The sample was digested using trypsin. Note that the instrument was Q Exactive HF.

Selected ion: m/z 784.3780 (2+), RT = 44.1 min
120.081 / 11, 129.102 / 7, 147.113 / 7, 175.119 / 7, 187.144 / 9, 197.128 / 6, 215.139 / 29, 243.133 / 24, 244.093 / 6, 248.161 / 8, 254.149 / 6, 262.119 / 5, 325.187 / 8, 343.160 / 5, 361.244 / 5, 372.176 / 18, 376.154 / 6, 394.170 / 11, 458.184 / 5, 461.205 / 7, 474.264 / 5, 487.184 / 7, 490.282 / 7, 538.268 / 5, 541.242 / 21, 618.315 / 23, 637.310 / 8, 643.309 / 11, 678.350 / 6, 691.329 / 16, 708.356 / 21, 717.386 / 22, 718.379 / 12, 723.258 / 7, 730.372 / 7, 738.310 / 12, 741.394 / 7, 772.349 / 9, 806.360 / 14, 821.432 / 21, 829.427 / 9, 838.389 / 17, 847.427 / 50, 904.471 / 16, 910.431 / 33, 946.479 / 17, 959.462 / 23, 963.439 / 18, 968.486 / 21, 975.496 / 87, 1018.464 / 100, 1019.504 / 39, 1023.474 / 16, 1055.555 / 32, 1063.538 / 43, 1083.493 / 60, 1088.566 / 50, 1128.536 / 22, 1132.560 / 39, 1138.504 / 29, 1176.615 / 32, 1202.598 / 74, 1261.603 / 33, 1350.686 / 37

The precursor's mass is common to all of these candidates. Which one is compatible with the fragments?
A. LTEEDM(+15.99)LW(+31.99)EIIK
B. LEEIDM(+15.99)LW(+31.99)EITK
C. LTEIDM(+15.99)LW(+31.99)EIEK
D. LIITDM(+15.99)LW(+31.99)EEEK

B
b and y ions with a match: 2 for A, 10 for B, 2 for C and 1 for D.

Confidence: fairly confident, 90%
Peaks accounted for:
* 129.102 = y1-H2O
* 147.113 = y1
* 215.139 = a2
* 243.133 = b2
* 248.161 = y2
* 361.244 = y3
* 372.176 = b3
* 490.282 = y4
* 691.329 = y5-NH3
* 708.356 = y5
* 821.432 = y6
* 904.471 = y7-CH4SO
* 968.486 = y7
* 1019.504 = y8-CH4SO
* 1083.493 = y8